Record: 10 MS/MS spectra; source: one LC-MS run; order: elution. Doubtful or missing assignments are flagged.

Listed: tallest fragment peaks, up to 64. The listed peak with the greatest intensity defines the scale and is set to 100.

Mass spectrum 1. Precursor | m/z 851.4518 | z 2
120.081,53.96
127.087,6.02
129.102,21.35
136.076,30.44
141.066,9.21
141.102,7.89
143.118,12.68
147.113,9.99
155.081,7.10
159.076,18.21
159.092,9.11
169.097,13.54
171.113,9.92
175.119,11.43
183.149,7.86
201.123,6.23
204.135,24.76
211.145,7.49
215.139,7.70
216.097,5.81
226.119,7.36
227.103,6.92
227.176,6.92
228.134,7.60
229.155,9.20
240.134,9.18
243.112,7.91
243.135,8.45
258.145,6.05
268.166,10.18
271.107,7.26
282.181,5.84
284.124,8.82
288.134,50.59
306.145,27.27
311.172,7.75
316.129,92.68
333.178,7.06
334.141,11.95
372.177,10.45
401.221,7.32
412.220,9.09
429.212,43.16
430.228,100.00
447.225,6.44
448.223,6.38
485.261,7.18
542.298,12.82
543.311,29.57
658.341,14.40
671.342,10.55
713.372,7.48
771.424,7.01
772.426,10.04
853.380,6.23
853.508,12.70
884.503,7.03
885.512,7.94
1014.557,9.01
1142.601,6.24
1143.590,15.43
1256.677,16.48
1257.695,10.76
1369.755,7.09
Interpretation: E(cam)FLLEELLDLPEGK
Estimated probability: 40%
Alternative assignments: (cam)-EFLLEELLDLPEGK (confidence 15%)
Same sequence; the site is what is uncertain.
Ion assignments (top candidate):
imm F: 120.08
y1-H2O: 129.10
y1: 147.11
a1: 159.08
internal LP-CO: 183.15
y2: 204.14
internal LP: 211.15
internal LE-CO: 215.14
internal PE: 227.10
internal LL: 227.18
internal LE: 243.14
internal PEG: 284.12
a2: 306.15
b2-H2O: 316.13
y3: 333.18
b2: 334.14
internal LEE: 372.18
y4-H2O: 412.22
b3-H2O: 429.21
y4: 430.23
b3: 447.23
internal LLEE: 485.26
b4-H2O: 542.30
y5: 543.31
y6: 658.34
b5-H2O: 671.34
y7: 771.42
y8: 884.50
y8 iso1: 885.51
y10: 1142.60

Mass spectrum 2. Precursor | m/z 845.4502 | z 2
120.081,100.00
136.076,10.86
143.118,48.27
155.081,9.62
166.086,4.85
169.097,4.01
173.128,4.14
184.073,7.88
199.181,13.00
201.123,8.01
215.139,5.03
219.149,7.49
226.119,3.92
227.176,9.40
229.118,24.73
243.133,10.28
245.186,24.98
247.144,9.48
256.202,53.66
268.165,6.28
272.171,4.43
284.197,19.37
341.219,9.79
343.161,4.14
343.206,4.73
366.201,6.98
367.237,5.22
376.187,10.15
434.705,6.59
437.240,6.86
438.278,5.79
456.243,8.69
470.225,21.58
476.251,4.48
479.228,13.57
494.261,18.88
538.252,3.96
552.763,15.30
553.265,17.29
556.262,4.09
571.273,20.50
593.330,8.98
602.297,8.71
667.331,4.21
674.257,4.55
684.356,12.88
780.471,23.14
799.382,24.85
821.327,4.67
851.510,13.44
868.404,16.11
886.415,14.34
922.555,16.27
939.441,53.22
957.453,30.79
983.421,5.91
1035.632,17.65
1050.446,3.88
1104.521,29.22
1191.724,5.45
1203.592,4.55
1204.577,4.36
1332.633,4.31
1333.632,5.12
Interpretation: (cam)-IIGDDLDSAFVELIL
Estimated probability: 30%
Alternative assignments: none
Ion assignments:
imm F: 120.08
a1: 143.12
internal DL-CO: 201.12
internal EL-CO: 215.14
internal FV-CO: 219.15
y2-H2O: 227.18
internal DL: 229.12
internal EL: 243.13
y2: 245.19
internal FV: 247.14
a2: 256.20
b2: 284.20
b3: 341.22
internal FVE: 376.19
b4: 456.24
b5-H2O: 553.27
b5: 571.27
b6: 684.36
b7: 799.38
b8-H2O: 868.40
b8: 886.42
b9-H2O: 939.44
b9: 957.45
b10: 1104.52
b11: 1203.59
b12: 1332.63
b12 iso1: 1333.63

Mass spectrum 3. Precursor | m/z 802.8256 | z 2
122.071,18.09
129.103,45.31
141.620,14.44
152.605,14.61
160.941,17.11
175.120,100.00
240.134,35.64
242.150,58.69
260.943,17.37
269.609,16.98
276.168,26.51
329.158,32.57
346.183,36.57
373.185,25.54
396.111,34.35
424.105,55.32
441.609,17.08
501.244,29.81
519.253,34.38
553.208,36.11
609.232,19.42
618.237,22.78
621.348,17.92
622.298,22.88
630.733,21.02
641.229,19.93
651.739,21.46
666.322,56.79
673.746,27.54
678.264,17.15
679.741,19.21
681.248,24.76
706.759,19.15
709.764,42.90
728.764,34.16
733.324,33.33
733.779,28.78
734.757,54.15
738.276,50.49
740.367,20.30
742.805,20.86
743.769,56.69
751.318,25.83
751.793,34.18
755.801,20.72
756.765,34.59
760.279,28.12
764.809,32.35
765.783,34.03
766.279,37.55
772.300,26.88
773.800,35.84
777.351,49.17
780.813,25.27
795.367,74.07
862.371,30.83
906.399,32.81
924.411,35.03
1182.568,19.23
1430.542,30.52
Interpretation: IQEKEEEFENTR + an iron(III) ion in place of three protons (+52.911 Da) (site open)
Estimated probability: 90%
Alternative assignments: none
Ion assignments:
y1: 175.12
b2: 242.15
y2: 276.17
y3-NH3: 373.19
a3: 396.11
b3: 424.11
y4-H2O: 501.24
y4: 519.25
y5: 666.32
y10-NH3++: 673.75
b5: 681.25
b11-H2O++: 706.76
y6-H2O: 777.35
y6: 795.37
y7-H2O: 906.40
y7: 924.41
b11: 1430.54

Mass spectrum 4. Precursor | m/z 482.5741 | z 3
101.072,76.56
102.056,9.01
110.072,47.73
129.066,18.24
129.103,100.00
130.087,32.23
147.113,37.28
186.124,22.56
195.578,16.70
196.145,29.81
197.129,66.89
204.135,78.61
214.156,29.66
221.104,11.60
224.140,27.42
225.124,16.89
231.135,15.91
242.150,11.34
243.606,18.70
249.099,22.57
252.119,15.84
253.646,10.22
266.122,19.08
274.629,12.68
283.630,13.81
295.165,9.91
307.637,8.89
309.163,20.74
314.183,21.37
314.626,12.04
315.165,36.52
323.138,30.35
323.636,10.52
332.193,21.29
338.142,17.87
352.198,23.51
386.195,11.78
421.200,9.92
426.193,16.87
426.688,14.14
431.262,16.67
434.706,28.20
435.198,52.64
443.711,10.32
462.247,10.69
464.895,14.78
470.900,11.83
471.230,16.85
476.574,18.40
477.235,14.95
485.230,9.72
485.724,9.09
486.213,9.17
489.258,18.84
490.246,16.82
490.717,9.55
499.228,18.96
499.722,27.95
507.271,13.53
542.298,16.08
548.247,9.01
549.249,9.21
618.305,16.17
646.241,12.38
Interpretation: QLQHQLNEVQGK + an aluminium ion in place of three protons (+23.958 Da) (site open)
Estimated probability: 90%
Alternative assignments: none
Ion assignments:
a1: 101.07
imm H: 110.07
y1-H2O: 129.10
y1-NH3: 130.09
y1: 147.11
y2-H2O: 186.12
y2: 204.14
a2: 214.16
b2-H2O: 224.14
b2-NH3: 225.12
b2: 242.15
y5-H2O++: 283.63
b5-H2O++: 309.16
y3-H2O: 314.18
y3-NH3: 315.17
y3: 332.19
b3-H2O: 352.20
y4: 431.26
prec-H2O+++: 476.57
b4-H2O: 489.26
b4-NH3: 490.25
b8-H2O++: 499.23
b8-NH3++: 499.72
b4: 507.27
b9-NH3++: 549.25
b5-NH3: 618.31

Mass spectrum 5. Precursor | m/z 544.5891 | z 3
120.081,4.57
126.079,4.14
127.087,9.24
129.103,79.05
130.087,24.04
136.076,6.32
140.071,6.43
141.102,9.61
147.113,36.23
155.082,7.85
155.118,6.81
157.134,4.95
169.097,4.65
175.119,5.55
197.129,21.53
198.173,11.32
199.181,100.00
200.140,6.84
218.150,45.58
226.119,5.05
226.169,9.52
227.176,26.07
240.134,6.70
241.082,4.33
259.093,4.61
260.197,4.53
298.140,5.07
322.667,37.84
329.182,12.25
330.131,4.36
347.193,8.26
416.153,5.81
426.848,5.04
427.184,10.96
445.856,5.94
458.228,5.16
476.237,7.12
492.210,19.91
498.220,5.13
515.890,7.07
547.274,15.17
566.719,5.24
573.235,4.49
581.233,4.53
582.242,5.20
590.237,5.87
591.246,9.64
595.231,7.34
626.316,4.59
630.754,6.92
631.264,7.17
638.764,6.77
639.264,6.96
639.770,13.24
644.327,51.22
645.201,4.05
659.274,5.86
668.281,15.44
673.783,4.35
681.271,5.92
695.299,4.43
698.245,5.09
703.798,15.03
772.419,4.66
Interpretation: LIAGPPEEKPAEEAK, carrying an iron(III) ion in place of three protons (+52.911 Da) at an undetermined site
Estimated probability: 90%
Alternative assignments: none
Ion assignments:
internal GP-CO: 127.09
y1-H2O: 129.10
y1-NH3: 130.09
internal PA-CO: 141.10
y1: 147.11
internal GP: 155.08
internal PA: 169.10
a2: 199.18
y2-H2O: 200.14
y2: 218.15
internal AGP: 226.12
b2: 227.18
internal EE-H2O: 241.08
internal EE: 259.09
internal PAE: 298.14
y6++: 322.67
y3-H2O: 329.18
internal AEE: 330.13
y3: 347.19
internal PAEE: 427.18
y4-H2O: 458.23
y4: 476.24
internal PAEEA: 498.22
y5: 547.27
y6-H2O: 626.32
y11-NH3++: 630.75
y11++: 639.26
y6: 644.33
y7: 772.42

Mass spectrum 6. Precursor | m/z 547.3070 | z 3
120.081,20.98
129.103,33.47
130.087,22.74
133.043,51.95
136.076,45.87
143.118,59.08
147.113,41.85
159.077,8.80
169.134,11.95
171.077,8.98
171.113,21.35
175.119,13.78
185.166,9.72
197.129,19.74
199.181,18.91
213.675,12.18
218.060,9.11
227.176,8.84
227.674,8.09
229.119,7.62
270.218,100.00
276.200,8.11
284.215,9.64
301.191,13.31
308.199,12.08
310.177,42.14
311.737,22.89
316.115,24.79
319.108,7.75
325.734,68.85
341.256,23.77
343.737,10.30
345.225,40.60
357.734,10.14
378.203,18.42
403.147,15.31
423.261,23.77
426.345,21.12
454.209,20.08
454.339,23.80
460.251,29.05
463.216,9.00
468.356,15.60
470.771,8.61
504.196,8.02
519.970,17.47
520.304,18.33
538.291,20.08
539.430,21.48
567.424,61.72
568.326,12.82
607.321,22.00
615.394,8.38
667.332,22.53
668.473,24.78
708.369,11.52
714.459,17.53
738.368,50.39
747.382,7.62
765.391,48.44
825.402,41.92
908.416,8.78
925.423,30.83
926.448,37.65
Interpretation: VAK(me3)LLM(ox)TSAEDLYK
Estimated probability: 90%
Alternative assignments: none
Monoisotopic mass: 1638.8902 Da
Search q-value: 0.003
Order not shown by the fragments: V1-A2
Ion assignments:
y1-H2O: 129.10
y1-NH3: 130.09
imm Y: 136.08
a2: 143.12
y1: 147.11
b2: 171.11
b4++: 227.67
b5++: 284.22
y2: 310.18
internal AED: 316.12
b3: 341.26
b6++: 357.73
internal SAED: 403.15
y3: 423.26
a4: 426.35
b4: 454.34
internal AK(me3)LL: 468.36
y4: 538.29
a5: 539.43
b5: 567.42
y5: 667.33
b6: 714.46
y6: 738.37
y7: 825.40
y8: 926.45

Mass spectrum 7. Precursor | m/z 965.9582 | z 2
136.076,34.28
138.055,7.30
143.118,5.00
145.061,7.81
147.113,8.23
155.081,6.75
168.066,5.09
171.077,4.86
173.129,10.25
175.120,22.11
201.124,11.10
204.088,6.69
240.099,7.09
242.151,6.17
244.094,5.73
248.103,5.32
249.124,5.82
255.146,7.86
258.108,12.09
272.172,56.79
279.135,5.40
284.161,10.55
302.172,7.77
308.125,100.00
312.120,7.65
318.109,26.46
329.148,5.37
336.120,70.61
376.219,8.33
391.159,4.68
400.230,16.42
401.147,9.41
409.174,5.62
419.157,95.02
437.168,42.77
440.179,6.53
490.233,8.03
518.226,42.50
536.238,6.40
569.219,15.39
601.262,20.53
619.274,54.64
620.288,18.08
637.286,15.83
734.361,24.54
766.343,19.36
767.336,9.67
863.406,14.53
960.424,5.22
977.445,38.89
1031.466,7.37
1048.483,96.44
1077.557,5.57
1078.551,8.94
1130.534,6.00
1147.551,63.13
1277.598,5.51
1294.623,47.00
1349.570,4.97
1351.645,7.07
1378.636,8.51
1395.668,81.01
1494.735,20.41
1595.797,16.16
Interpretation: (cam)-DYTVTFVANENGYQPR
Estimated probability: 70%
Alternative assignments: none
Ion assignments:
imm Y: 136.08
a1: 145.06
internal TV-CO: 173.13
y1: 175.12
internal TV: 201.12
internal NE: 244.09
internal TF: 249.12
y2-NH3: 255.15
y2: 272.17
internal TVT-H2O: 284.16
internal TVT: 302.17
a2: 308.13
b2-H2O: 318.11
b2: 336.12
y3: 400.23
a3: 409.17
b3-H2O: 419.16
b3: 437.17
b4-H2O: 518.23
b4: 536.24
b5-H2O: 619.27
b5: 637.29
y6: 734.36
b6-H2O: 766.34
y7: 863.41
y8-NH3: 960.42
y8: 977.45
y9-NH3: 1031.47
y9: 1048.48
y10-NH3: 1130.53
y10: 1147.55
y11-NH3: 1277.60
y11: 1294.62
y12-NH3: 1378.64
y12: 1395.67
y13: 1494.74
y14: 1595.80

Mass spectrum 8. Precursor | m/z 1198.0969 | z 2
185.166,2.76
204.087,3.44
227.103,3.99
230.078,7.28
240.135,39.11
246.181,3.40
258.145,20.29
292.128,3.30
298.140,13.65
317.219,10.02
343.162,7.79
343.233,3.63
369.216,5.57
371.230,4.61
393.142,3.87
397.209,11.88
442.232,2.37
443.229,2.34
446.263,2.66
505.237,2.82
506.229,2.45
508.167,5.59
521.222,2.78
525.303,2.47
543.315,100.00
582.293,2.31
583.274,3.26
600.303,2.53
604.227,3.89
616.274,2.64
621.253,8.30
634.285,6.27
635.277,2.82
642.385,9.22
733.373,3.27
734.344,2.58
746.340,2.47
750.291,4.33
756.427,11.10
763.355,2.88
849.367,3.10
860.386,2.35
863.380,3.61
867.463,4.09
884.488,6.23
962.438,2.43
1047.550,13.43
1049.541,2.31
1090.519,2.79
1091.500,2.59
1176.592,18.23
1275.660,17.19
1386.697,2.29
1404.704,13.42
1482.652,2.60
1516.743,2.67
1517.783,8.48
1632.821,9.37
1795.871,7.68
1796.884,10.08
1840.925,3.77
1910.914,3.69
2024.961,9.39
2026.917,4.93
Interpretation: ASVLNN(deam)YDLEVEYQNVPEAVK
Estimated probability: 80%
Alternative assignments: ASVLN(deam)NYDLEVEYQNVPEAVK (confidence 20%)
Same sequence; the site is what is uncertain.
Ion assignments (top candidate):
internal PE: 227.10
internal NN(deam): 230.08
b3-H2O: 240.14
y2: 246.18
b3: 258.15
internal YQ: 292.13
internal PEA: 298.14
y3: 317.22
internal LNN(deam): 343.16
a4: 343.23
b4: 371.23
internal NN(deam)Y: 393.14
internal VPEA: 397.21
internal VLNN(deam): 442.23
y4: 446.26
internal LNN(deam)Y: 506.23
internal NN(deam)YD: 508.17
internal YDLE: 521.22
y5-H2O: 525.30
y5: 543.32
b6-H2O: 582.29
b6-NH3: 583.27
b6: 600.30
y6: 642.39
b7-NH3: 746.34
y7: 756.43
b8-H2O: 860.39
y8-NH3: 867.46
y8: 884.49
y9: 1047.55
y10: 1176.59
y11: 1275.66
y12-H2O: 1386.70
y12: 1404.70
y13: 1517.78
y14: 1632.82
y15: 1795.87
y15 iso1: 1796.88
y16: 1910.91
y17: 2024.96

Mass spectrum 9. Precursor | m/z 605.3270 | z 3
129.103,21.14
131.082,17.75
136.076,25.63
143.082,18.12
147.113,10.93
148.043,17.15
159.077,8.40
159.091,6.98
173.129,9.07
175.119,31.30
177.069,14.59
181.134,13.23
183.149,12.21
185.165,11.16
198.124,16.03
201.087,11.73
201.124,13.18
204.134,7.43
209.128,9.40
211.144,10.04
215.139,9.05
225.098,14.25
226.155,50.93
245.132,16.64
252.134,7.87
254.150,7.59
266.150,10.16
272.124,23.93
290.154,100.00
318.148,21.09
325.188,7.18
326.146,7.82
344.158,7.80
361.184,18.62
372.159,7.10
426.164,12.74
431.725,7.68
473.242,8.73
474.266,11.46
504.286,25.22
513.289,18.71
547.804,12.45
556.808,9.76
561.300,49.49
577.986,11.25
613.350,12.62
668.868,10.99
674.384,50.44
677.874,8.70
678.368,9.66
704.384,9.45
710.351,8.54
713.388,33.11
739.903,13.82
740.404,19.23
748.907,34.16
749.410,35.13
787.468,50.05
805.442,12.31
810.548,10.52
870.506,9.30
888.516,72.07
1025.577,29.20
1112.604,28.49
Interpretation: (cam)-M(ox)LAAELSHTLLSLGER
Estimated probability: 85%
Alternative assignments: none
Monoisotopic mass: 1812.9404 Da
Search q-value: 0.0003
Order not shown by the fragments: G14-E15
Ion assignments:
internal AA: 143.08
internal LS-CO: 173.13
y1: 175.12
a1: 177.07
internal AE: 201.09
internal LS: 201.12
internal TL: 215.14
internal SH: 225.10
b2-CH4SO: 254.15
internal AAE: 272.12
a2: 290.15
b2: 318.15
b3-CH4SO: 325.19
internal SHT: 326.15
y3-NH3: 344.16
y3: 361.18
y4: 474.27
y9-H2O++: 504.29
y9++: 513.29
y10-H2O++: 547.80
y10++: 556.81
y5: 561.30
y11++: 613.35
y12-H2O++: 668.87
y6: 674.38
y12++: 677.87
y13-H2O++: 704.38
y13++: 713.39
y14-H2O++: 739.90
y14-H2O++ iso1: 740.40
y14++: 748.91
y14++ iso1: 749.41
y7: 787.47
y15++: 805.44
y8-H2O: 870.51
y8: 888.52
y9: 1025.58
y10: 1112.60

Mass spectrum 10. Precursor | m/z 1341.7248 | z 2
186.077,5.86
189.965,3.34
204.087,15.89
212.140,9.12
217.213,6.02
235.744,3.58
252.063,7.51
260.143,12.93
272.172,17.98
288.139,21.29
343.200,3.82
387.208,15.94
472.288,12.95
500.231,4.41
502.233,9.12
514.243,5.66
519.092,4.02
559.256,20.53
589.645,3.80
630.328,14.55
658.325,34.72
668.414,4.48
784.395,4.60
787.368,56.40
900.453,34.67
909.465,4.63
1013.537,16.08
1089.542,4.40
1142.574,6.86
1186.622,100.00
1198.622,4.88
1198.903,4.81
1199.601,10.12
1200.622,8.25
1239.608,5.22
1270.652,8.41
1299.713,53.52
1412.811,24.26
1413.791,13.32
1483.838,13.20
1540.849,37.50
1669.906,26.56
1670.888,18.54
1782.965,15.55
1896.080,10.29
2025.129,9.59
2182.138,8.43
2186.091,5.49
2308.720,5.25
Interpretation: (cam)-VMVDGVELLEGAILPSGSSWLSLPR
Estimated probability: 75%
Alternative assignments: none
Ion assignments:
a2: 260.14
y2: 272.17
b2: 288.14
b3: 387.21
y4: 472.29
b4: 502.23
b5: 559.26
a6: 630.33
b6: 658.33
b7: 787.37
b8: 900.45
b9: 1013.54
b10: 1142.57
y11: 1186.62
b11: 1199.60
b12: 1270.65
y12: 1299.71
y13: 1412.81
y14: 1483.84
y15: 1540.85
y16: 1669.91
y17: 1782.97
y18: 1896.08
y19: 2025.13

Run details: Experimental condition: material: dried whole insect powder. Digestion of the proteins employed trypsin. The peptides were measured on Q Exactive HF.